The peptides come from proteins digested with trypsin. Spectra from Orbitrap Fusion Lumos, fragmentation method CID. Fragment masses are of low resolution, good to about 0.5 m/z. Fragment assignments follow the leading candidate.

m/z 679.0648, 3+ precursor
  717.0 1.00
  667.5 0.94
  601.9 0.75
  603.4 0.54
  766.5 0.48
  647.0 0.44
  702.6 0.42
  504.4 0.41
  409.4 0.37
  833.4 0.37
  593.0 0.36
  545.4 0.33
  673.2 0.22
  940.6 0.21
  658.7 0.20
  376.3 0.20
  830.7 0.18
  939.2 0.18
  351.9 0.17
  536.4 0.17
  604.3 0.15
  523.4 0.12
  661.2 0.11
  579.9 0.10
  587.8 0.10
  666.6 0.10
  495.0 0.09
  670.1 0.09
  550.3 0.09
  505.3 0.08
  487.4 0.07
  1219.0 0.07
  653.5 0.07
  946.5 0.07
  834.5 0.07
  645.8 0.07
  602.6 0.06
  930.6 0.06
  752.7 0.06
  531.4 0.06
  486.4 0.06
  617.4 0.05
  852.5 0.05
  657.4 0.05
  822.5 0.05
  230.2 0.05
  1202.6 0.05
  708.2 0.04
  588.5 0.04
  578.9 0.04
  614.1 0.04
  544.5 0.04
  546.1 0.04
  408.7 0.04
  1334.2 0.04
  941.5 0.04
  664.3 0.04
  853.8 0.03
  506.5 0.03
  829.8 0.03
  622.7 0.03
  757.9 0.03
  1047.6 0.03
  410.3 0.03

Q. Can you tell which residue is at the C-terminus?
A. It is lysine (K).

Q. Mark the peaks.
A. y1 +K[TMT6plex] at 376.3, y2 +Q at 504.4, y3 +V at 603.4, y5 +MV at 833.4, y6 +I at 946.5, y7 +T at 1047.6, b3^2 +[TMT6plex]-K[TMT6plex]DD at 409.4, b5^2 +GN at 495.0, b6^2 +T at 545.4, b7 +I at 1202.6, b7^2 at 601.9, b9^2 +MV at 717.0, b10^2 +V at 766.5, b11^2 +Q at 830.7, y2-18 at 486.4, y2-17 at 487.4, b6-18^2 at 536.4, b7-18^2 at 593.0, b2^2 or y4^2 at 351.9, y10^2 or b8^2 at 667.5, y4 or b2 at 702.6, precursor-18^3 at 673.2, y2+i at 505.3, y3+i at 604.3, y5+i at 834.5

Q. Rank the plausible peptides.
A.
1. [TMT6plex]-K[TMT6plex]DDGNTIMVVQK[TMT6plex], high, 99%